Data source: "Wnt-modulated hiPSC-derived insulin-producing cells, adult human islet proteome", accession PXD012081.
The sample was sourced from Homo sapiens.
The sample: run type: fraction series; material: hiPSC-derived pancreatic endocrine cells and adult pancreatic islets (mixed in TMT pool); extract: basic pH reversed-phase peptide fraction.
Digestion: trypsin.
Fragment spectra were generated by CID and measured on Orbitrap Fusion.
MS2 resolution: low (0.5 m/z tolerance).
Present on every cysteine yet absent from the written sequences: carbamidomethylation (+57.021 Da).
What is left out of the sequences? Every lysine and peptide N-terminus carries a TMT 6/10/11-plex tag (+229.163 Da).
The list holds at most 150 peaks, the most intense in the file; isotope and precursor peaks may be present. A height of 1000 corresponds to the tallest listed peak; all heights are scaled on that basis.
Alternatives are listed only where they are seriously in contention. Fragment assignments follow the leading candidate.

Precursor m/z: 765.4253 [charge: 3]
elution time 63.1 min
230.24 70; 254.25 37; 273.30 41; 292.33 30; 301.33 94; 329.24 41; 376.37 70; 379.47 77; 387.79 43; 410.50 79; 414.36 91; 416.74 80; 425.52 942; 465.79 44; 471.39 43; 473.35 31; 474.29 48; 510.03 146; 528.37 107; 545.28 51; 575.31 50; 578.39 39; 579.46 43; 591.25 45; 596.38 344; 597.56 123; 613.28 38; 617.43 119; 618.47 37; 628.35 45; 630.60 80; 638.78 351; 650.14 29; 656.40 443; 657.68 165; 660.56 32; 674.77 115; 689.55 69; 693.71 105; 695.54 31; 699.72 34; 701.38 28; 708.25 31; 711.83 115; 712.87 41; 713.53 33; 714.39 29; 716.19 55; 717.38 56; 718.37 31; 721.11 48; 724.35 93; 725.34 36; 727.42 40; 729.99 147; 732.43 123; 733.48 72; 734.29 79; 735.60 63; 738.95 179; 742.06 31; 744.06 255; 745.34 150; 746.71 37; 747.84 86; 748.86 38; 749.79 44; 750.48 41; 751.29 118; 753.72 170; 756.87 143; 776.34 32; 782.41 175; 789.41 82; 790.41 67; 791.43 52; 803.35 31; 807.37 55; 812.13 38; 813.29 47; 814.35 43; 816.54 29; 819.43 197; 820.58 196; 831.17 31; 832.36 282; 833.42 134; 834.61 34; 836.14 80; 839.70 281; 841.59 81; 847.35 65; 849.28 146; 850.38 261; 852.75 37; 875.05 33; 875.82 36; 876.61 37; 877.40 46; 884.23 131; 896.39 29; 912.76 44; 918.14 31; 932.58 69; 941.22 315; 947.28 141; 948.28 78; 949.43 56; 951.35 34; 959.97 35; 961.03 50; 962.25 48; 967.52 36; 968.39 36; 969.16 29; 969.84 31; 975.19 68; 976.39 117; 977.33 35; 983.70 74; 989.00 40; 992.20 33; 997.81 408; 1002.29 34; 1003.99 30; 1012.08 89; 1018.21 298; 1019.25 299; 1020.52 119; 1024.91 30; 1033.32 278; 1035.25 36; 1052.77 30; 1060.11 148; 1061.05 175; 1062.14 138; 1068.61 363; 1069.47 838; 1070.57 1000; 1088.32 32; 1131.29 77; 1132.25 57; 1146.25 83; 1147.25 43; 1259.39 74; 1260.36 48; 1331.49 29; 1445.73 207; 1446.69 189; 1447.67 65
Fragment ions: 301.33 = b1 | 329.24 = y3 | 414.36 = b2 | 425.52 = y8 2+ | 528.37 = b3 | 596.38 = y6 | 597.56 = y6 isotope | 638.78 = y12 2+ | 656.40 = b4 | 674.77 = y13 2+ | 819.43 = b5 | 850.38 = b13 2+ | 884.23 = y16 2+ | 941.22 = y17 2+ | 997.81 = y18 2+ | 1012.08 = b17 2+ | 1061.05 = b18 2+ | 1445.73 = b11 | 1446.69 = b11 isotope
Peptide call: ALNQYQAQLGEPRPGLGPR, probability 0.99
Modifications: only the fixed ones
Intensity explained: 28%
Bond coverage: 12 of 18
Source protein: Prolyl 3-hydroxylase 3 (P3H3, Q8IVL6)
Location: 355-373
Organism: Homo sapiens
Observed mass: 2293.254 Da